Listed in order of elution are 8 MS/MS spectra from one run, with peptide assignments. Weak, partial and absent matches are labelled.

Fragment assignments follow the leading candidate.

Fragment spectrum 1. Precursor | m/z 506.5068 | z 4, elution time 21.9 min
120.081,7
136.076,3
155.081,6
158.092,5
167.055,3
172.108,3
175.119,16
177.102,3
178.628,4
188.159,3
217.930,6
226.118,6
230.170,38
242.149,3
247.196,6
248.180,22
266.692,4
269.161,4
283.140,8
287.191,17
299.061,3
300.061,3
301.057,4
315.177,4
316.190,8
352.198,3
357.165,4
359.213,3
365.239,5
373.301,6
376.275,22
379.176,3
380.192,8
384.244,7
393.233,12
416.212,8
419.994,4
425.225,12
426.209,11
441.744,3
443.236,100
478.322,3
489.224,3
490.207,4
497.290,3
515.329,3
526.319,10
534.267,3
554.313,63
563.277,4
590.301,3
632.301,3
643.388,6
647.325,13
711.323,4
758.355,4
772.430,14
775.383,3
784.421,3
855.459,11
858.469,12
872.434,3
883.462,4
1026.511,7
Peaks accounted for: 175.12 = y1 | 379.18 = y3 | 711.32 = y6 | 287.19 = b1 | 384.24 = b2 | 497.29 = b3 | 554.31 = b4 | 158.09 = y1-NH3 | 315.18 = y3-CH4SO | 443.24 = y4-CH4SO | 489.22 = y4-H2O | 490.21 = y4-NH3 | 590.30 = y5-CH4SO | 647.33 = y6-CH4SO | 775.38 = y7-CH4SO | 872.43 = y8-CH4SO | 1026.51 = y10-CH4SO | 526.32 = a4 | 283.14 = PGQ internal | 380.19 = PPGQ internal | 534.27 = PPGQPG internal | 120.08 = immonium F | 230.17 = whole tag
Shortlist:
1) (+229.16)-GPP(+15.99)GPPGQPGPQGFQGM(+15.99)R (prob. 0.40)

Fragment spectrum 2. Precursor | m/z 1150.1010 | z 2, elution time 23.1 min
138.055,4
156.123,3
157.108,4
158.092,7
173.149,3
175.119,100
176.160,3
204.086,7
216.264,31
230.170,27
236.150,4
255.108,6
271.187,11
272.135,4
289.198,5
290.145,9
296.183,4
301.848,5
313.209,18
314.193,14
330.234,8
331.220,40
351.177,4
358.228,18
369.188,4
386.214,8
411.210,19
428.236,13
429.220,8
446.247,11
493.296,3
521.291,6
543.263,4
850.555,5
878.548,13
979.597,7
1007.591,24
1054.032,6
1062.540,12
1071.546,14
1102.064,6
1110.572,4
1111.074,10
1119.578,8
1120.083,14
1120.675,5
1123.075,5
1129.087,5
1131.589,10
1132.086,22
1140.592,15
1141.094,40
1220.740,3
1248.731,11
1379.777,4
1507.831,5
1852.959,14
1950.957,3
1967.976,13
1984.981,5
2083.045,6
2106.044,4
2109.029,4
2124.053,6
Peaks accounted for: 175.12 = y1 | 331.22 = y2 | 446.25 = y3 | 358.23 = b1 | 521.29 = b2 | 878.55 = b3 | 1007.59 = b4 | 1120.68 = b5 | 1248.73 = b6 | 1379.78 = b7 | 1507.83 = b8 | 1852.96 = b11 | 1967.98 = b12 | 1062.54 = b13++ | 157.11 = y1-H2O | 158.09 = y1-NH3 | 313.21 = y2-H2O | 314.19 = y2-NH3 | 428.24 = y3-H2O | 429.22 = y3-NH3 | 543.26 = y4-H2O | 1950.96 = b12-NH3 | 1054.03 = b13-NH3++ | 330.23 = a1 | 493.30 = a2 | 850.56 = a3 | 979.60 = a4 | 1220.74 = a6 | 1140.59 = p-H2O++ | 1141.09 = p-NH3++ | 272.14 = DR internal | 230.17 = whole tag
Shortlist:
1) (+229.16)-QYK(+229.16)EIQMQTEDDRR selected as M+1 (prob. 0.99)
Calculated monoisotopic mass: 2297.1840 Da
Intensity explained: 65%

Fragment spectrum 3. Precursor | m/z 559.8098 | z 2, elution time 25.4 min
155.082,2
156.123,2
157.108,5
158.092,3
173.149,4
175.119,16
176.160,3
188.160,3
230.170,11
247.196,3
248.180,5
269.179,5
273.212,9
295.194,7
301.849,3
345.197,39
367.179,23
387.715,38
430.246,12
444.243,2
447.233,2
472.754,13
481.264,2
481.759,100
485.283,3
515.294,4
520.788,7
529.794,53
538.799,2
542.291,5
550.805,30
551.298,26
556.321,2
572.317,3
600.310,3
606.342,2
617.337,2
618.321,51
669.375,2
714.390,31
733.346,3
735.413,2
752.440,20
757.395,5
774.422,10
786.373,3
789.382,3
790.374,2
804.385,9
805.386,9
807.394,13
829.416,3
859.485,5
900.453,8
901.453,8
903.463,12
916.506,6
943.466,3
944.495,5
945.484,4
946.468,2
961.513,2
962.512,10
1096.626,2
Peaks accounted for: none
Shortlist: unknown

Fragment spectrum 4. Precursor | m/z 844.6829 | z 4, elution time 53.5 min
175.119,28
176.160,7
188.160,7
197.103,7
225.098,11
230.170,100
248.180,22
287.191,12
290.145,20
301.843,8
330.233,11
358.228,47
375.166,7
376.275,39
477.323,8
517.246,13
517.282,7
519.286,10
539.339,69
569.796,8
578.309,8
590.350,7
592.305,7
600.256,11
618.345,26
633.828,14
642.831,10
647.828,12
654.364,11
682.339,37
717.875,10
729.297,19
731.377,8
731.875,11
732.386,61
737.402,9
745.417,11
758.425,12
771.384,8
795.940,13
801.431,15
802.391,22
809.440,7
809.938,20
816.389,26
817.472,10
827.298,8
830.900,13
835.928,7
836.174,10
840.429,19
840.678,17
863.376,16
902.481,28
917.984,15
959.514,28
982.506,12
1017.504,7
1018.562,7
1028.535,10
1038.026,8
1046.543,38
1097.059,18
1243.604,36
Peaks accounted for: 376.28 = y1 | 539.34 = y2 | 654.36 = y3 | 801.43 = y4 | 902.48 = y5 | 1017.50 = y6 | 1243.60 = y8 | 917.98 = y11++ | 982.51 = y12++ | 1097.06 = y14++ | 287.19 = b1 | 358.23 = b2 | 618.35 = b4 | 732.39 = b5 | 959.51 = b7 | 1046.54 = b8 | 592.31 = b9++ | 642.83 = b10++ | 771.38 = b12++ | 1038.03 = y13-NH3++ | 1028.54 = b8-H2O | 633.83 = b10-H2O++ | 330.23 = a2 | 590.35 = a4 | 840.43 = p-NH3++++ | 197.10 = SH-CO internal | 225.10 = SH internal | 375.17 = PYN internal | 230.17 = whole tag | 840.68 = p-NH3++++ isotope
Shortlist:
1) (+229.16)-GAPYNLNSHTQEFSK(+229.16)PEDTFDYK(+229.16) (prob. 0.99)
Calculated monoisotopic mass: 3374.7028 Da
Intensity explained: 61%

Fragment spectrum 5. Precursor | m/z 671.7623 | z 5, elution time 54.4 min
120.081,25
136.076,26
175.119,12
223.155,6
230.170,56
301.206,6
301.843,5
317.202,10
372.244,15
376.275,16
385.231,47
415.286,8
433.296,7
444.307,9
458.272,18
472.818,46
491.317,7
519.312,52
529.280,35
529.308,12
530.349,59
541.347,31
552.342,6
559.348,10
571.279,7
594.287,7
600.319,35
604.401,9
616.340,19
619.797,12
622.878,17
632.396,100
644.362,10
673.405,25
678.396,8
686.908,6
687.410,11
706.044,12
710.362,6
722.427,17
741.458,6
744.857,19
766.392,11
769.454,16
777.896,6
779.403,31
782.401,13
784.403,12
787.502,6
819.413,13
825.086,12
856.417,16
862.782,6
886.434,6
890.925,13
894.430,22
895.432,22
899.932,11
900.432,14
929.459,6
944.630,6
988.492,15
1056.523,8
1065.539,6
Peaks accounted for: 376.28 = y1 | 433.30 = y2 | 530.35 = y3 | 444.31 = y4++ | 944.63 = y5 | 472.82 = y5++ | 541.35 = y6++ | 622.88 = y7++ | 686.91 = y8++ | 458.27 = y8+++ | 722.43 = y9++ | 782.40 = y17+++ | 825.09 = y18+++ | 862.78 = y19+++ | 301.21 = b1 | 372.24 = b2 | 519.31 = b3 | 632.40 = b4 | 769.45 = b5 | 385.23 = b5++ | 710.36 = b11++ | 856.42 = b13++ | 899.93 = b14++ | 415.29 = y2-H2O | 678.40 = y8-NH3++ | 890.93 = b14-H2O++ | 491.32 = a3 | 604.40 = a4 | 741.46 = a5 | 552.34 = HGK(+229.16) internal | 120.08 = immonium F | 136.08 = immonium Y | 230.17 = whole tag | 687.41 = y8++ isotope | 900.43 = b14++ isotope
Shortlist:
1) (+229.16)-AAFLHIQNDGTYESIAQYHGK(+229.16)PGK(+229.16), carrying a sodium ion in place of a proton (+21.982 Da) at an undetermined site (prob. 0.90)

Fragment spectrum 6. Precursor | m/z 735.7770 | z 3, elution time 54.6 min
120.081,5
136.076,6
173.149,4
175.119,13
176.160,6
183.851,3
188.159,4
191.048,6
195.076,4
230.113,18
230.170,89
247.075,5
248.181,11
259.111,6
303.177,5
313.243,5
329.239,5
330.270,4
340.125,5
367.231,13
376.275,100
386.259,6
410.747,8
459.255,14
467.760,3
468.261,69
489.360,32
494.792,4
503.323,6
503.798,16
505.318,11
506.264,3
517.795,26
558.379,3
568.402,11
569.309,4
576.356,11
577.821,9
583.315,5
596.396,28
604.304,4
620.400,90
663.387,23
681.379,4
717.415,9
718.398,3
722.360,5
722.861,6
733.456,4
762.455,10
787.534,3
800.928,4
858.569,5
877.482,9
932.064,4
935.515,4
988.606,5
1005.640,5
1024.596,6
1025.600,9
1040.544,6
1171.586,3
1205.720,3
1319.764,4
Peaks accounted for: 175.12 = y1 | 787.53 = y5 | 858.57 = y6 | 1005.64 = y7 | 503.32 = y7++ | 1205.72 = y9 | 1319.76 = y10 | 932.06 = y13++ | 988.61 = y14++ | 230.11 = b2 | 120.08 = immonium F | 230.17 = whole tag
Shortlist:
1) TQLSK(+229.16)VNAEFAALK(+229.16)AR (prob. 0.90)
Calculated monoisotopic mass: 2204.3047 Da
Intensity explained: 20%

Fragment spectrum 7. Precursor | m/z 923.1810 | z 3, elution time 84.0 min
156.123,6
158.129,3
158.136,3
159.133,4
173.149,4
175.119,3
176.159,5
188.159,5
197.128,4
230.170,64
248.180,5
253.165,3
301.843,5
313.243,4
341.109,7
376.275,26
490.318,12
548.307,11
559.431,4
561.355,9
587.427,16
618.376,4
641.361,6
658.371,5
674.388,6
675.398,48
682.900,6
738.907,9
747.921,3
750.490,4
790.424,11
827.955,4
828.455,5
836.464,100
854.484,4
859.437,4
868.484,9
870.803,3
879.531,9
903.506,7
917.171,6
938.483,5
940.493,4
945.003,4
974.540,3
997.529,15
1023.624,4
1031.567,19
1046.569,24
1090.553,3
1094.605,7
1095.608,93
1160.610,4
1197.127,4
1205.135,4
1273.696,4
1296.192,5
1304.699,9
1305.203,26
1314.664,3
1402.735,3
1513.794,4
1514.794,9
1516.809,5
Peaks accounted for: 376.28 = y1 | 490.32 = y2 | 561.36 = y3 | 675.40 = y4 | 790.42 = y5 | 903.51 = y6 | 974.54 = y7 | 1031.57 = y8 | 1160.61 = y9 | 1273.70 = y10 | 1402.74 = y11 | 836.46 = y13++ | 1090.55 = y17++ | 587.43 = b1 | 750.49 = b2 | 879.53 = b3 | 1095.61 = b5 | 548.31 = b5++ | 682.90 = b7++ | 868.48 = b10++ | 1046.57 = b14++ | 658.37 = y4-NH3 | 827.96 = y13-NH3++ | 674.39 = b7-NH3++ | 738.91 = b8-NH3++ | 559.43 = a1 | 917.17 = p-NH3+++ | 230.17 = whole tag | 828.46 = y13-NH3++ isotope
Shortlist:
1) (+229.16)-K(+229.16)YETDIRELEGALDNANK(+229.16) selected as M+1 (prob. 0.99)
Calculated monoisotopic mass: 2765.5168 Da
Intensity explained: 73%

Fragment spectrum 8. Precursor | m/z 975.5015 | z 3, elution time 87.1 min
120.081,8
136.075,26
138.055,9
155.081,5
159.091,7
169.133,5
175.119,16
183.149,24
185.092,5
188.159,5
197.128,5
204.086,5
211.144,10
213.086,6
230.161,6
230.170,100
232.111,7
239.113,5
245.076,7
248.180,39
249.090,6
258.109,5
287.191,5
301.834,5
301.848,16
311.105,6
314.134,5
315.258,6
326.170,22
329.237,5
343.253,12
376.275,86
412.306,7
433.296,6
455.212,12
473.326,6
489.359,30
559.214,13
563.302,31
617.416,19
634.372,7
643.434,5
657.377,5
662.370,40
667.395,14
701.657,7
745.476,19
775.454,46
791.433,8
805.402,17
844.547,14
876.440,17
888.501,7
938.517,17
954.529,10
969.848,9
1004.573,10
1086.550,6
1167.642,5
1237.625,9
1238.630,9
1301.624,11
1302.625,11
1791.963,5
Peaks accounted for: 376.28 = y1 | 489.36 = y2 | 617.42 = y3 | 745.48 = y4 | 844.55 = y5 | 1004.57 = y6 | 1167.64 = y7 | 287.19 = b1 | 563.30 = b3 | 662.37 = b4 | 775.45 = b5 | 938.52 = b6 | 1301.62 = b9 | 1237.63 = b9-CH4SO | 634.37 = a4 | 183.15 = PI-CO internal | 185.09 = DP-CO internal | 211.14 = PI internal | 213.09 = DP internal | 245.08 = DE internal | 249.09 = M(+15.99)T internal | 311.11 = YM(+15.99) internal | 314.13 = TDP internal | 326.17 = DPI internal | 455.21 = PIDE internal | 120.08 = immonium F | 136.08 = immonium Y | 230.17 = whole tag | 1238.63 = b9-CH4SO isotope | 1302.63 = b9 isotope
Shortlist:
1) (+229.16)-GFEVIYM(+15.99)TDPIDEYC(+57.02)VQQLK(+229.16) selected as M+2 (prob. 0.95)
Calculated monoisotopic mass: 2921.4597 Da
Intensity explained: 67%

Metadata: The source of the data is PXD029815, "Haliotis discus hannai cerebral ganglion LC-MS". Sample organism: Haliotis discus hannai. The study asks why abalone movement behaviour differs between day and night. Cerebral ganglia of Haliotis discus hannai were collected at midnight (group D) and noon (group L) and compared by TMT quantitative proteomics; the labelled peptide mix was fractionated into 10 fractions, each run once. Recorded for this sample: run type: fraction series; material: cerebral ganglion; time of day: 00:00 (group D) and 12:00 (group L) mixed in TMT set. enzyme=trypsin. MS instrument: LTQ FT | fragmentation: HCD.